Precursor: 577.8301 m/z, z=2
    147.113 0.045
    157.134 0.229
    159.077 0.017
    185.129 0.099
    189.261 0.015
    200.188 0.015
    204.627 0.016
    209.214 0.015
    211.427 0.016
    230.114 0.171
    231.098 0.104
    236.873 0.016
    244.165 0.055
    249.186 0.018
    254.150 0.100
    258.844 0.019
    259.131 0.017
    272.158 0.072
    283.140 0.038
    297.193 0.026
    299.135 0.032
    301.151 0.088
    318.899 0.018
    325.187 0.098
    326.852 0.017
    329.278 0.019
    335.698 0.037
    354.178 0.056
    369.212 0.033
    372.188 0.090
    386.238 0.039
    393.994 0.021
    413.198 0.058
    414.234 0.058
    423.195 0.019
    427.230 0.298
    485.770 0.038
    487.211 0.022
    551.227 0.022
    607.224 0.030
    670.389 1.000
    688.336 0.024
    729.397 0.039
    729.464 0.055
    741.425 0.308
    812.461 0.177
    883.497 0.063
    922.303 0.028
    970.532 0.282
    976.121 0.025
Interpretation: ALSAAAPGSGKPK
Conf.: confident
Mass error: +0.1 ppm; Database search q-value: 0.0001; Order taken from the database: A1-L2, P7-K11
Peaks accounted for: 147.113 y_1+ +K | 244.165 y_2+ +P | 670.389 y_7+ | 335.698 y_7++ | 741.425 y_8+ +A | 812.461 y_9+ +A | 883.497 y_10+ +A | 970.532 y_11+ +S | 485.770 y_11++ | 185.129 b_2+ +AL | 272.158 b_3+ +S | 414.234 b_5+ +AA | 254.150 b_3-H2O+ | 325.187 b_4-H2O+ | 157.134 a_2+ | 386.238 a_5+ | 159.077 int SA | 230.114 int SAA | 299.135 int PGSG | 301.151 int SAAA | 427.230 int PGSGK

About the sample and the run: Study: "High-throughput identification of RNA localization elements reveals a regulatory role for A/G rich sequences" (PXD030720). Material from Mus musculus was analysed. Sample details: material: RNA pull-down eluate from differentiated neuronal cell lysate; extract: desthiobiotinylated RNA affinity purification. Cleaved with trypsin. Instrument for these spectra: Q Exactive HF. Charge deconvolution was applied to those fragments whose charge was readable.